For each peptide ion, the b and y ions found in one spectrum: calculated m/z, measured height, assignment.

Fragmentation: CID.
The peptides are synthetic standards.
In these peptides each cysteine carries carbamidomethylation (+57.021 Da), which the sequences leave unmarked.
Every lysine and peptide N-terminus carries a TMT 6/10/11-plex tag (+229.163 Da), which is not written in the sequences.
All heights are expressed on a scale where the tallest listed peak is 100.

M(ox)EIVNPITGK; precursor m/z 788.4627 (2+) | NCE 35
376.276 : 14.0 = y1 | 377.206 : 10.0 = b1 | 433.297 : 31.0 = y2 | 506.248 : 18.0 = b2 | 534.345 : 41.0 = y3 |
535.842 : 7.0 = y8(2+) | 619.332 : 29.0 = b3 | 647.429 : 5.0 = y4 | 718.401 : 38.0 = b4 | 744.482 : 100.0 = y5 |
832.444 : 45.0 = b5 | 858.525 : 81.0 = y6 | 929.496 : 3.0 = b6 | 957.593 : 53.0 = y7 | 1042.580 : 16.0 = b7 |
1070.677 : 36.0 = y8 | 1143.628 : 9.0 = b8 | 1199.720 : 22.0 = y9 | 1200.650 : 17.0 = b9

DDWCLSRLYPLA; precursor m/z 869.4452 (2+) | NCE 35
300.192 : 8.0 = y3 | 345.197 : 20.0 = b1 | 460.224 : 74.0 = b2 | 463.255 : 4.0 = y4 | 581.779 : 36.0 = b7(2+) |
638.321 : 26.0 = b8(2+) | 639.837 : 2.0 = y10(2+) | 646.303 : 8.0 = b3 | 697.350 : 5.0 = y11(2+) | 719.853 : 100.0 = b9(2+) |
732.440 : 6.0 = y6 | 768.379 : 45.0 = b10(2+) | 806.334 : 19.0 = b4 | 819.472 : 15.0 = y7 | 824.921 : 63.0 = b11(2+) |
919.418 : 16.0 = b5 | 932.556 : 11.0 = y8 | 1006.450 : 6.0 = b6 | 1092.587 : 15.0 = y9 | 1162.551 : 6.0 = b7 |
1275.635 : 6.0 = b8 | 1278.666 : 83.0 = y10 | 1393.693 : 23.0 = y11 | 1438.699 : 25.0 = b9

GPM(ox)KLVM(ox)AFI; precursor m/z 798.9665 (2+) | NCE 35
279.170 : 1.0 = y2 | 287.192 : 3.0 = b1 | 497.243 : 5.0 = y4 | 501.315 : 11.0 = b5(2+) | 531.280 : 2.0 = b3 |
550.849 : 33.0 = b6(2+) | 596.311 : 10.0 = y5 | 607.348 : 2.0 = y8(2+) | 624.366 : 40.0 = b7(2+) | 655.874 : 5.0 = y9(2+) |
659.885 : 76.0 = b8(2+) | 709.395 : 2.0 = y6 | 733.419 : 100.0 = b9(2+) | 888.538 : 1.0 = b4 | 1001.622 : 4.0 = b5 |
1066.653 : 2.0 = y7 | 1100.690 : 10.0 = b6 | 1247.726 : 2.0 = b7 | 1310.741 : 3.0 = y9

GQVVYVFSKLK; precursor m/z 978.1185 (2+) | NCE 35
287.192 : 8.0 = b1 | 376.276 : 25.0 = y1 | 415.250 : 52.0 = b2 | 489.360 : 19.0 = y2 | 514.319 : 63.0 = b3 |
540.863 : 6.0 = y5(2+) | 590.397 : 4.0 = y6(2+) | 613.387 : 80.0 = b4 | 671.929 : 12.0 = y7(2+) | 721.463 : 11.0 = y8(2+) |
733.942 : 37.0 = b9(2+) | 770.997 : 8.0 = y9(2+) | 776.450 : 97.0 = b5 | 790.484 : 30.0 = b10(2+) | 835.026 : 5.0 = y10(2+) |
846.618 : 31.0 = y3 | 875.519 : 67.0 = b6 | 933.650 : 70.0 = y4 | 1022.587 : 29.0 = b7 | 1080.718 : 100.0 = y5 |
1109.619 : 11.0 = b8 | 1179.786 : 62.0 = y6 | 1342.850 : 93.0 = y7 | 1441.918 : 44.0 = y8 | 1466.877 : 14.0 = b9 |
1540.987 : 14.0 = y9 | 1579.961 : 21.0 = b10 | 1669.045 : 4.0 = y10

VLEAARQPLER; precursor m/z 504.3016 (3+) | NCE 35
175.119 : 15.0 = y1 | 257.653 : 1.0 = y4(2+) | 304.162 : 2.0 = y2 | 329.239 : 7.0 = b1 | 399.733 : 1.0 = y6(2+) |
417.246 : 2.0 = y3 | 435.274 : 23.0 = b6(2+) | 442.323 : 7.0 = b2 | 470.770 : 78.0 = y8(2+) | 499.303 : 1.0 = b7(2+) |
514.298 : 21.0 = y4 | 535.291 : 2.0 = y9(2+) | 547.830 : 5.0 = b8(2+) | 571.365 : 38.0 = b3 | 591.833 : 11.0 = y10(2+) |
604.372 : 30.0 = b9(2+) | 642.357 : 25.0 = y5 | 668.893 : 100.0 = b10(2+) | 713.440 : 7.0 = b5 | 869.495 : 1.0 = y7

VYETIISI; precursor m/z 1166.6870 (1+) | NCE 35
492.302 : 3.0 = b2 | 621.345 : 13.0 = b3 | 722.392 : 29.0 = b4 | 835.476 : 72.0 = b5 | 948.560 : 100.0 = b6 |
1035.592 : 44.0 = b7

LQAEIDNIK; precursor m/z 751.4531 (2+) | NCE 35
343.254 : 34.0 = b1 | 359.718 : 4.0 = y4(2+) | 376.276 : 100.0 = y1 | 416.260 : 3.0 = y5(2+) | 471.313 : 34.0 = b2 |
480.782 : 2.0 = y6(2+) | 489.360 : 26.0 = y2 | 516.300 : 2.0 = y7(2+) | 580.330 : 5.0 = y8(2+) | 603.403 : 5.0 = y3 |
671.393 : 8.0 = b4 | 784.477 : 6.0 = b5 | 831.514 : 5.0 = y5 | 899.504 : 4.0 = b6 | 960.556 : 2.0 = y6 |
1013.547 : 18.0 = b7 | 1031.593 : 30.0 = y7 | 1126.631 : 52.0 = b8 | 1159.652 : 29.0 = y8

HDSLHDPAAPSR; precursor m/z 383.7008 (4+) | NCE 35
175.119 : 2.0 = y1 | 180.106 : 13.0 = y3(2+) | 215.624 : 3.0 = y4(2+) | 262.151 : 5.0 = y2 | 273.815 : 2.0 = b5(3+) |
284.144 : 1.0 = y8(3+) | 285.148 : 1.0 = b3(2+) | 299.669 : 28.0 = y6(2+) | 312.158 : 48.0 = b6(3+) | 321.838 : 2.0 = y9(3+) |
341.690 : 2.0 = b4(2+) | 344.508 : 33.0 = b7(3+) | 357.182 : 5.0 = y7(2+) | 359.204 : 83.0 = y3 | 367.229 : 10.0 = b1 |
368.187 : 100.0 = b8(3+) | 391.867 : 24.0 = b9(3+) | 410.219 : 8.0 = b5(2+) | 425.712 : 1.0 = y8(2+) | 430.241 : 27.0 = y4 |
453.228 : 2.0 = b11(3+) | 467.733 : 75.0 = b6(2+) | 482.256 : 7.0 = b2 | 501.278 : 5.0 = y5 | 516.259 : 12.0 = b7(2+) |
525.770 : 1.0 = y10(2+) | 551.778 : 40.0 = b8(2+) | 587.296 : 17.0 = b9(2+) | 598.331 : 9.0 = y6

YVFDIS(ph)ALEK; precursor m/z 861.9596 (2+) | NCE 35
376.276 : 57.0 = y1 | 393.234 : 9.0 = b1 | 492.302 : 19.0 = b2 | 505.318 : 28.0 = y2 | 542.778 : 5.0 = y7(2+) |
616.312 : 5.0 = y8(2+) | 618.402 : 15.0 = y3 | 639.370 : 18.0 = b3 | 665.846 : 5.0 = y9(2+) | 689.440 : 48.0 = y4 |
754.397 : 100.0 = b4 | 867.481 : 9.0 = b5 | 969.522 : 13.0 = y6 | 1034.480 : 2.0 = b6 | 1084.549 : 7.0 = y7 |
1105.517 : 2.0 = b7 | 1218.601 : 8.0 = b8 | 1231.617 : 9.0 = y8 | 1330.686 : 3.0 = y9 | 1347.644 : 11.0 = b9

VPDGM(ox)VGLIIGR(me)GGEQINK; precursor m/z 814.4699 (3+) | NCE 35
302.205 : 2.0 = y3(2+) | 329.239 : 31.0 = b1 | 376.276 : 4.0 = y1 | 490.319 : 5.0 = y2 | 541.318 : 28.0 = b3 |
598.340 : 1.0 = b4 | 601.346 : 3.0 = y9(2+) | 603.403 : 3.0 = y3 | 657.888 : 3.0 = y10(2+) | 714.430 : 6.0 = y11(2+) |
731.461 : 10.0 = y4 | 734.431 : 3.0 = b12(2+) | 745.375 : 2.0 = b5 | 762.942 : 3.0 = b13(2+) | 770.972 : 4.0 = y12(2+) |
791.453 : 2.0 = b14(2+) | 799.483 : 10.0 = y13(2+) | 844.444 : 1.0 = b6 | 849.017 : 5.0 = y14(2+) | 855.974 : 5.0 = b15(2+) |
860.504 : 1.0 = y5 | 901.465 : 2.0 = b7 | 917.525 : 3.0 = y6 | 920.003 : 18.0 = b16(2+) | 922.535 : 1.0 = y15(2+) |
951.046 : 47.0 = y16(2+) | 974.547 : 10.0 = y7 | 976.545 : 7.0 = b17(2+) | 1008.559 : 2.0 = y17(2+) | 1014.549 : 3.0 = b8 |
1033.567 : 4.0 = b18(2+) | 1057.085 : 100.0 = y18(2+) | 1127.633 : 4.0 = b9 | 1144.664 : 12.0 = y8 | 1201.685 : 1.0 = y9 |
1240.717 : 2.0 = b10

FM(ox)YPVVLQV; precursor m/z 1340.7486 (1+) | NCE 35
524.274 : 11.0 = b2 | 654.419 : 8.0 = y6 | 687.337 : 39.0 = b3 | 784.390 : 5.0 = b4 | 817.482 : 6.0 = y7 |
883.459 : 41.0 = b5 | 964.517 : 4.0 = y8 | 982.527 : 91.0 = b6 | 1095.611 : 100.0 = b7 | 1223.670 : 94.0 = b8